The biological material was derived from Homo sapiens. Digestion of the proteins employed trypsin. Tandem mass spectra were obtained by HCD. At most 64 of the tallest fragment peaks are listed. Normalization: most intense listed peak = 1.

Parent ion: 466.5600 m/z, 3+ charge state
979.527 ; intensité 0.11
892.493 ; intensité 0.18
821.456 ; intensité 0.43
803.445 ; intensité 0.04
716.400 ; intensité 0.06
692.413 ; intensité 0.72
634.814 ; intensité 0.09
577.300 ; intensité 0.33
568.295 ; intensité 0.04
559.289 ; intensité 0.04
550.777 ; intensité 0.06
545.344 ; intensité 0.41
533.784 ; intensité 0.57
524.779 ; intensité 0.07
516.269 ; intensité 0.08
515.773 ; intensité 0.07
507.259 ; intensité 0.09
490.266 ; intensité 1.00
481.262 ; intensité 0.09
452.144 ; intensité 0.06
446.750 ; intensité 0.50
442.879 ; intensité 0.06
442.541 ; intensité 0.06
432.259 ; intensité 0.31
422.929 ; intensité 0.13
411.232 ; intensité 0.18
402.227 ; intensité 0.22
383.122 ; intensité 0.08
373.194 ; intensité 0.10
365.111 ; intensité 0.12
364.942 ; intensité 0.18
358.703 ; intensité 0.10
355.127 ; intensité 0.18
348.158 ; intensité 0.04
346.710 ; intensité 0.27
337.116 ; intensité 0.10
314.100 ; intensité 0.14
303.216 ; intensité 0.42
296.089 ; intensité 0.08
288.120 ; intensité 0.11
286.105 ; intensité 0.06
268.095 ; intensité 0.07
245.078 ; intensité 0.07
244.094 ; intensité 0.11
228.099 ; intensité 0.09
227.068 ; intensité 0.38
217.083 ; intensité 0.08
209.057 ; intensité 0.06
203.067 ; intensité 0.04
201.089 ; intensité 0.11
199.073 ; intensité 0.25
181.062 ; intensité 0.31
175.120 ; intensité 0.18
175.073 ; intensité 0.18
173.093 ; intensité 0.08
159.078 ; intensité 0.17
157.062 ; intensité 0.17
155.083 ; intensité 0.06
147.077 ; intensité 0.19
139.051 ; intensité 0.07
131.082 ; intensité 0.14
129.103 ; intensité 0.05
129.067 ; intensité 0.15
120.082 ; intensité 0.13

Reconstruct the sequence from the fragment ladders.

The precursor at m/z 466.5600 with charge 3+ has a neutral mass of 1396.658 Da.

y fragments, read from the C-terminus, starting with one water and one proton (19.018):
y1 175.120: +156.102 = R
y2 303.216: +128.096 = K
y3 432.259: +129.043 = E
y4 545.344: +113.085 = L/I
y5 692.413: +147.069 = F
y6 821.456: +129.043 = E
y7 892.493: +71.037 = A
y8 979.527: +87.034 = S
Spacing between the final y ion and MH+: 418.14 = a stretch of undetermined residues

Result: [418.14 Da]SAEFLEKR, incomplete where a mass is shown. L = Leu or Ile.

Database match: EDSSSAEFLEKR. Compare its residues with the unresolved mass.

418.14 = EDSS (calculated 418.134)
The whole peptide comes to 1396.647 Da, against 1396.658 measured.

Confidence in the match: firm, 99%
Identified fragments: 490.266 (y8^2), 692.413 (y5), 533.784 (y9^2), 446.750 (y7^2), 821.456 (y6), 303.216 (y2), 545.344 (y4), 227.068 (b2-H2O), 577.300 (y10^2), 432.259 (y3), 346.710 (y5^2), 402.227 (y6-H2O^2), 147.077 (int(SS-CO)), 175.073 (int(SS)), 892.493 (y7), 175.120 (y1), 411.232 (y6^2), 157.062 (int(SS-H2O)), 159.078 (int(SA)), 131.082 (int(SA-CO)), 314.100 (b3-H2O), 120.082 (F immonium), 288.120 (int(SAE)), 979.527 (y8), 201.089 (int(AE)), 481.262 (y8-H2O^2), 634.814 (y11^2), 217.083 (a2), 173.093 (int(AE-CO)), 245.078 (b2), 524.779 (y9-H2O^2), 803.445 (y6-H2O), 348.158 (int(AEF)), 568.295 (y10-H2O^2), 203.067 (int(DS))